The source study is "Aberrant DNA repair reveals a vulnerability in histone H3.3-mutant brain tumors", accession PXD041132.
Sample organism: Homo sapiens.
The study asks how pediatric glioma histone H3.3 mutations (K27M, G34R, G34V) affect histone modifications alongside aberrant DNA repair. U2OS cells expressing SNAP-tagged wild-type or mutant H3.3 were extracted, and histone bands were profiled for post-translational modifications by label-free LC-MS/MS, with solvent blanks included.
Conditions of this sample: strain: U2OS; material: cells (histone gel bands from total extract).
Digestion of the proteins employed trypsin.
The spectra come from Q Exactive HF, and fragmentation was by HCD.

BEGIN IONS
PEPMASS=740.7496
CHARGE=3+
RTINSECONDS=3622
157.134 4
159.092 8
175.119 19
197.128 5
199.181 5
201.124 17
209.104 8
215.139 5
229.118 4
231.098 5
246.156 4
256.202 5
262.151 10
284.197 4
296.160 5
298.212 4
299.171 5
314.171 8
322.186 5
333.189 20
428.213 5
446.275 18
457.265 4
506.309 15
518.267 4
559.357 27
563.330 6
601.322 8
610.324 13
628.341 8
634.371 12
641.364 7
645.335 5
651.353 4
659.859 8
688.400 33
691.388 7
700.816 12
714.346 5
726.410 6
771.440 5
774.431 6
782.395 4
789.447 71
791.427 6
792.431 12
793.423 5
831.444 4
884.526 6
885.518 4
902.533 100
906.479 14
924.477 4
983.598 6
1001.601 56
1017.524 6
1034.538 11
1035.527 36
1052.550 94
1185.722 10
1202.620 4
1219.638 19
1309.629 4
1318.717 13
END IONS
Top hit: HALK(prop)GAGTNEK(prop)VLTEIIASR
Confidence: 0.90
Lower-ranked matches: none
PTMs: propionylation on K4 and propionylation on K11
Monoisotopic mass: 2219.2274 Da
Precursor mass error: -0.2 ppm
Explained intensity: 74%
Cleavages seen: 18 of 19
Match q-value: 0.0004
From protein: Annexin A5 (ANXA5, P08758)
Residues: 98-117
Taxon: Homo sapiens
Residues whose order the peaks leave open: H1-A2
Assignments: y1+ = 175.119; int(LT-H2O) = 197.128; b2+ = 209.104; int(LT) = 215.139; int(TE) = 231.098; int(K(prop)V-CO) = 256.202; y2+ = 262.151; int(K(prop)V) = 284.197; int(EK(prop)-H2O) = 296.160; int(LK(prop)) = 298.212; int(EK(prop)) = 314.171; b3+ = 322.186; y3+ = 333.189; int(NEK(prop)) = 428.213; y4+ = 446.275; int(LTEI) = 457.265; b4+ = 506.309; b10++ = 518.267; y5+ = 559.357; b5+ = 563.330; b11-H2O++ = 601.322; b11++ = 610.324; b6+ = 634.371; b12-NH3++ = 651.353; b12++ = 659.859; y6+ = 688.400; b7+ = 691.388; y7-H2O+ = 771.440; b8-H2O+ = 774.431; y7+ = 789.447; b8+ = 792.431; b15++ = 831.444; y8-H2O+ = 884.526; y8+ = 902.533; b9+ = 906.479; y9-H2O+ = 983.598; y9+ = 1001.601; b10+ = 1035.527; y10+ = 1185.722; b11-NH3+ = 1202.620; b11+ = 1219.638; b12+ = 1318.717